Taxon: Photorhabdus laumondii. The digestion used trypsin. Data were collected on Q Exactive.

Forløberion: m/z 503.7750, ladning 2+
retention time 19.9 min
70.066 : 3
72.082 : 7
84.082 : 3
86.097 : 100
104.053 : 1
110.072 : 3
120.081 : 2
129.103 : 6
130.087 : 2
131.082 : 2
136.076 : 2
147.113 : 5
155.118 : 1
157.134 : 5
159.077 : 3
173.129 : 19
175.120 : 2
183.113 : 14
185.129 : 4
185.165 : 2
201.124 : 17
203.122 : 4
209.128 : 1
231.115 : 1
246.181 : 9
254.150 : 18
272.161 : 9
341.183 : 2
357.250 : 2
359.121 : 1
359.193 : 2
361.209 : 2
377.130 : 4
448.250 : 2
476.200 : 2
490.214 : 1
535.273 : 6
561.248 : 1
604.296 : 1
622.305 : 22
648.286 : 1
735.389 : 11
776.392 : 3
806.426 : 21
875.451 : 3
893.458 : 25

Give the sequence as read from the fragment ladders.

Precursor m/z 503.7750, charge 2+, neutral mass 1005.535 Da.

From a start of water plus a proton (19.018), the y ions read from the C-terminal end:
y1 147.113: +128.095 = K
y2 246.181: +99.068 = V
y3 361.209: +115.028 = D
y5 535.273: +174.064 = a gap consistent with S + S
y6 622.305: +87.032 = S
y7 735.389: +113.084 = L/I
y8 806.426: +71.037 = A
y9 893.458: +87.032 = S
From the end of the y ladder to the whole peptide (MH+): 113.08 = L/I

b series read N-terminus first; origin at a proton (1.007):
b2 201.124: +200.117 = a gap, perhaps L/I + S, or T + V
b3 272.161: +71.037 = A

These steps get as far as LSALS(174.064 Da)DVK, leaving the gaps open. Leu and Ile weigh the same, so both are written L.

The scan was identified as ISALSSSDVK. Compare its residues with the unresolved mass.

174.064: SS, 174.064 by calculation
Calculated mass 1005.534 Da; observed 1005.535 Da.

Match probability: 99%
Annotated peaks:
* 72.082 = imm. V
* 84.082 = imm. K-NH3
* 86.097 = imm. L/I
* 129.103 = y1-H2O
* 130.087 = y1-NH3
* 131.082 = int SA-CO
* 147.113 = y1
* 157.134 = int AL-CO
* 159.077 = int SA
* 173.129 = a2
* 183.113 = b2-H2O
* 185.129 = int AL
* 201.124 = b2
* 246.181 = y2
* 254.150 = b3-H2O
* 272.161 = b3
* 359.193 = y7-H2O++
* 361.209 = y3
* 377.130 = int SSSD
* 535.273 = y5
* 604.296 = y6-H2O
* 622.305 = y6
* 735.389 = y7
* 806.426 = y8
* 875.451 = y9-H2O
* 893.458 = y9